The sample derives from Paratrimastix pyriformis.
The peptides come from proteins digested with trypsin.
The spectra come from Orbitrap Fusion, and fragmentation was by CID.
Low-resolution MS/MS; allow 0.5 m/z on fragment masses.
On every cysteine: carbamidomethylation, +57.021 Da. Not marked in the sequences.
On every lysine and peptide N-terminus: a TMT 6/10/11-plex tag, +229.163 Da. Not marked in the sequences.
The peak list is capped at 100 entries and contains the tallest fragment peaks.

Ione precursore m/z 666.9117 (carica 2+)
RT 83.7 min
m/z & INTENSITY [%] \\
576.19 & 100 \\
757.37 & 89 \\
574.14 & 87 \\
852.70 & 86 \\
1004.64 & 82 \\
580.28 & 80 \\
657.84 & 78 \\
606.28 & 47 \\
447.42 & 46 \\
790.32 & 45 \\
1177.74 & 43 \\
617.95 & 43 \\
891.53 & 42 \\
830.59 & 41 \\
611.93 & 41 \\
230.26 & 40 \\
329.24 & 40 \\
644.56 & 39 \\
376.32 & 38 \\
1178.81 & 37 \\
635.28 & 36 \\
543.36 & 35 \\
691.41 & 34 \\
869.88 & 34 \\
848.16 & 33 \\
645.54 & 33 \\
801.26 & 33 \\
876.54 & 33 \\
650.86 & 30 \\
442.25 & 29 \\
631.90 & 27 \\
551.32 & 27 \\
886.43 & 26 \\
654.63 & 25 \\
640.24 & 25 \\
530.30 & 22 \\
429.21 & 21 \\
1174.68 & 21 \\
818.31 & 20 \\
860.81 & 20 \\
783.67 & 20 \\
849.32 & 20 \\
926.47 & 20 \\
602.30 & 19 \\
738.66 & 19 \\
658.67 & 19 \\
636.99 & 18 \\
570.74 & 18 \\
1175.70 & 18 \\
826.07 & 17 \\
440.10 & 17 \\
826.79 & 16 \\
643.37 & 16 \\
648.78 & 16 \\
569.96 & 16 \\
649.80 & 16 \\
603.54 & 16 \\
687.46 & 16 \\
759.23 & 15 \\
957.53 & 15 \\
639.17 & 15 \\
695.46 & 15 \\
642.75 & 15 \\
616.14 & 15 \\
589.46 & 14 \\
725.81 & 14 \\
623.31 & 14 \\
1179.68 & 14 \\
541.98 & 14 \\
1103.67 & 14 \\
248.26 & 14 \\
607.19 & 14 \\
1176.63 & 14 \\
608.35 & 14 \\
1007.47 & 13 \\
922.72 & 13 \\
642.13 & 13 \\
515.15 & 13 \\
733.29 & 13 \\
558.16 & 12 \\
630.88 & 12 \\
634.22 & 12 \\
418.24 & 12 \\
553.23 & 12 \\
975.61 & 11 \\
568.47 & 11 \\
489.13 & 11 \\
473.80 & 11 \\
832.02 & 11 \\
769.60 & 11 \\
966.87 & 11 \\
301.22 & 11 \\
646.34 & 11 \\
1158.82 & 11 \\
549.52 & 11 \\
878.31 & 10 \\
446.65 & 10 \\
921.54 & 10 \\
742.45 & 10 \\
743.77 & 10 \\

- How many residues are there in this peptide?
  Number of residues: 8.

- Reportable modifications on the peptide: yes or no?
  No, none.

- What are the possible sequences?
  - VLTVDEAK (99%)

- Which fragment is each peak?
  301.22	a1
329.24	b1
376.32	y1
442.25	b2
447.42	y2
543.36	b3
657.84	parent-H2O++
691.41	y4
757.37	b5
790.32	y5
886.43	b6
891.53	y6
957.53	b7
1004.64	y7

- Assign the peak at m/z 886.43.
  The peak at m/z 886.43 is the ion b6, which here means the first 6 residues (VLTVDE), charge 1+.

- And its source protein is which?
  Uncharacterized protein (PAPYR_5808, A0ABQ8ULP2), residues 702 to 709.